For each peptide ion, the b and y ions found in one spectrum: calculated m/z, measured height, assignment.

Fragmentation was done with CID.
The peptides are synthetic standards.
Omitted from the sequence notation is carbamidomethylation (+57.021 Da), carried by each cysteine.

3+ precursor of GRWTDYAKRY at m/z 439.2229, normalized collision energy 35
* pic 169.595 intensité 1 y2(2+)
* pic 182.081 intensité 22 y1
* pic 200.608 intensité 3 b3(2+)
* pic 214.130 intensité 22 b2
* pic 233.642 intensité 17 y3(2+)
* pic 251.132 intensité 13 b4(2+)
* pic 269.161 intensité 146 y4(2+)
* pic 308.646 intensité 7 b5(2+)
* pic 338.182 intensité 60 y2
* pic 350.692 intensité 1000 y5(2+)
* pic 390.177 intensité 57 b6(2+)
* pic 400.209 intensité 21 b3
* pic 408.206 intensité 30 y6(2+)
* pic 425.696 intensité 8 b7(2+)
* pic 458.730 intensité 10 y7(2+)
* pic 466.277 intensité 261 y3
* pic 501.257 intensité 24 b4
* pic 537.314 intensité 276 y4
* pic 551.769 intensité 39 y8(2+)
* pic 567.794 intensité 48 b9(2+)
* pic 616.284 intensité 577 b5
* pic 629.820 intensité 2 y9(2+)
* pic 700.378 intensité 38 y5
* pic 779.347 intensité 43 b6
* pic 815.405 intensité 10 y6
* pic 850.384 intensité 11 b7
* pic 916.452 intensité 2 y7
* pic 978.479 intensité 2 b8
* pic 1102.532 intensité 1 y8

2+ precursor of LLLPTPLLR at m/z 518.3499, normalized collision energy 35
* pic 175.119 intensité 3 y1
* pic 227.175 intensité 358 b2
* pic 249.674 intensité 2 y4(2+)
* pic 288.203 intensité 2 y2
* pic 300.197 intensité 2 y5(2+)
* pic 340.259 intensité 379 b3
* pic 348.724 intensité 101 y6(2+)
* pic 401.287 intensité 1 y3
* pic 405.266 intensité 416 y7(2+)
* pic 437.312 intensité 6 b4
* pic 461.808 intensité 7 y8(2+)
* pic 498.340 intensité 34 y4
* pic 538.360 intensité 9 b5
* pic 599.388 intensité 13 y5
* pic 635.413 intensité 1 b6
* pic 696.440 intensité 1000 y6
* pic 748.497 intensité 1 b7
* pic 809.524 intensité 249 y7
* pic 861.581 intensité 5 b8
* pic 922.608 intensité 1 y8

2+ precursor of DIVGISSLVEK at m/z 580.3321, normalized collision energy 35
* pic 229.118 intensité 286 b2
* pic 276.155 intensité 73 y2
* pic 288.174 intensité 2 y5(2+)
* pic 328.187 intensité 210 b3
* pic 375.224 intensité 99 y3
* pic 385.208 intensité 194 b4
* pic 388.232 intensité 12 y7(2+)
* pic 416.742 intensité 5 y8(2+)
* pic 466.277 intensité 433 y9(2+)
* pic 488.308 intensité 65 y4
* pic 498.292 intensité 520 b5
* pic 522.819 intensité 34 y10(2+)
* pic 575.340 intensité 28 y5
* pic 585.324 intensité 19 b6
* pic 662.372 intensité 1000 y6
* pic 672.356 intensité 21 b7
* pic 775.456 intensité 173 y7
* pic 785.440 intensité 47 b8
* pic 832.477 intensité 866 y8
* pic 884.509 intensité 90 b9
* pic 931.546 intensité 623 y9
* pic 1013.551 intensité 69 b10
* pic 1044.630 intensité 1 y10